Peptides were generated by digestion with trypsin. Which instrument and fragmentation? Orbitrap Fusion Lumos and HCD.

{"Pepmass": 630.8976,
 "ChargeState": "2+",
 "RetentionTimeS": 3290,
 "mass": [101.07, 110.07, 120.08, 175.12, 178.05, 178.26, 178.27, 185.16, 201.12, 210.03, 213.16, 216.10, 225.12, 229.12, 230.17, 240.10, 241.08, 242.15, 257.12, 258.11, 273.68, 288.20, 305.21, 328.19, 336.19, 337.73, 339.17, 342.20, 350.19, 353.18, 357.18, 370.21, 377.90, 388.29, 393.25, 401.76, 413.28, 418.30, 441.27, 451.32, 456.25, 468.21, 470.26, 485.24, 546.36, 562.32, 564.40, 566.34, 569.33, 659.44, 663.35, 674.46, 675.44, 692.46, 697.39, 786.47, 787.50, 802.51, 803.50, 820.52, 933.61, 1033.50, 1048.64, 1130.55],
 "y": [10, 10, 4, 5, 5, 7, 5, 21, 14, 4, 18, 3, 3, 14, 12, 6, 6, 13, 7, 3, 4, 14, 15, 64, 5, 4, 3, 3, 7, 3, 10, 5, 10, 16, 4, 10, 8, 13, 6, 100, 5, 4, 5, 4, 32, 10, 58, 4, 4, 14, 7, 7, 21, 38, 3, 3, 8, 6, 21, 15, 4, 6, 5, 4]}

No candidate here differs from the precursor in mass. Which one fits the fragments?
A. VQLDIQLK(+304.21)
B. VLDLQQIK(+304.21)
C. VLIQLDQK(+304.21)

The answer is B, VLDLQQIK(+304.21). Number of matched b and y ions: 6 for A, 11 for B and 3 for C.

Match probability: 99%
Peak identities: 101.07 (imm. Q), 185.16 (a(2)), 201.12 (int(LD-CO)), 213.16 (b(2)), 229.12 (int(LD)), 242.15 (int(LQ)), 257.12 (int(QQ)), 305.21 (whole tag), 328.19 (b(3)), 342.20 (int(LDL)), 357.18 (int(DLQ)), 370.21 (int(LQQ)), 413.28 (a(4)), 441.27 (b(4)), 451.32 (y(1)), 470.26 (int(LDLQ)), 485.24 (int(DLQQ)), 564.40 (y(2)), 569.33 (b(5)), 674.46 (y(3)-H2O), 675.44 (y(3)-NH3), 692.46 (y(3)), 697.39 (b(6)), 802.51 (y(4)-H2O), 803.50 (y(4)-NH3), 820.52 (y(4)), 933.61 (y(5)), 1048.64 (y(6))